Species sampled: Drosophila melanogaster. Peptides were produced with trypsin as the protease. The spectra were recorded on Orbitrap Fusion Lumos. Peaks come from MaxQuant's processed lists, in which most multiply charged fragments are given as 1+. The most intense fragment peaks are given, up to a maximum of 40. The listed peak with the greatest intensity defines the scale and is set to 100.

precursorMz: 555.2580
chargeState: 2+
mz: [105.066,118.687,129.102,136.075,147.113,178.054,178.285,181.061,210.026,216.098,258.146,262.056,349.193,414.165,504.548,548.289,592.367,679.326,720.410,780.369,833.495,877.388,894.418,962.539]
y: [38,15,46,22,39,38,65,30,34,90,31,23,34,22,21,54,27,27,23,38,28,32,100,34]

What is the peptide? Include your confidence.
SQNTMAQAMK
How sure: very high

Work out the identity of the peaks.
147.113: y1, 349.193: y3, 548.289: y5, 679.326: y6, 780.369: y7, 894.418: y8, 216.098: b2, 129.102: y1-H2O, 877.388: y8-NH3, 414.165: b4-NH3

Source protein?
RH72336p (Vps2, Q9VBI3), residues 95 to 104.

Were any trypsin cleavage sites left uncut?
Zero.

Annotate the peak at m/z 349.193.
The annotation at m/z 349.193 is y3, which stands for the last 3 residues (AMK), charge 1+.

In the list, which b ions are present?
b2.